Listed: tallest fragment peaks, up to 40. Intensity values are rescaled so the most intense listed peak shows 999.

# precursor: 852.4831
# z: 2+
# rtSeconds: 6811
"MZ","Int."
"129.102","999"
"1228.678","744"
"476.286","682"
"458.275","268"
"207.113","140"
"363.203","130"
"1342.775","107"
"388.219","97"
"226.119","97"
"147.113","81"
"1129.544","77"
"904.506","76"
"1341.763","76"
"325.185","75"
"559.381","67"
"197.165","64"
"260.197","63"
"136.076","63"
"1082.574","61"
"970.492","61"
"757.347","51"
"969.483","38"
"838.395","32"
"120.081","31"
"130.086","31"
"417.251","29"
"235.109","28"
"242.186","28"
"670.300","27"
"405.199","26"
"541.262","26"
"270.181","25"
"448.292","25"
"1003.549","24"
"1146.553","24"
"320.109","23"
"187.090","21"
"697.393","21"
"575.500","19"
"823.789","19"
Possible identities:
1) SFKLPQVSEESVLLK (prob. 99%)
Modified residues: none
Chemical formula: C78H130N18O24
Precursor mass error: +0.7 ppm
Cleavages seen: 7 of 14
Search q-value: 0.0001
Stretches of unproven order: S1-F2, P5-V7, S8-E10, S11-L13
Peaks accounted for: imm F 120.08, y1-H2O 129.10, y1-NH3 130.09, y1 147.11, a2 207.11, internal-PQ 226.12, b2 235.11, y2-H2O 242.19, y2 260.20, internal-PQV 325.19, b3 363.20, a4 448.29, b4-H2O 458.28, b4 476.29, internal-PQVSE 541.26, y5 559.38, internal-PQVSEE 670.30, y8 904.51, y11 1228.68, y12 1341.76, y12 isotope 1342.78

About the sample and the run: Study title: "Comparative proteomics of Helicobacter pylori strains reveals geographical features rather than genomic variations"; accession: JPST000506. Recorded for this sample: organism: Helicobacter pylori. Cleaved with trypsin.